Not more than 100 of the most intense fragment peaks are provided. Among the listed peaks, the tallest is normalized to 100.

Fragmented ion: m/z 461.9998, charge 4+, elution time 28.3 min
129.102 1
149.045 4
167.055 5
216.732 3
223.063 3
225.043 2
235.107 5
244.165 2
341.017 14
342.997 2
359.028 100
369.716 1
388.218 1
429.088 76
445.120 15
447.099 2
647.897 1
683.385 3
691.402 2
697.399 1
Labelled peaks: 388.218 y4, 647.897 y11 2+, 691.402 y12 2+, 129.102 y1-H2O, 235.107 a2
Rank 1: DFSNSPLHRFKKPGSK (0.60)

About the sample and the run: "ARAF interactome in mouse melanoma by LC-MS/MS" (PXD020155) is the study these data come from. organism=Mus musculus. Recorded for this sample: strain: NRAS-mutated mouse melanoma cells; material: cultured melanoma cells; medium: HAM F-12 with 10% fetal bovine serum; extract: anti-ARAF immunoprecipitation, on-bead tryptic digest. Proteolysis: trypsin. Spectra from Q Exactive HF-X, fragmentation method HCD.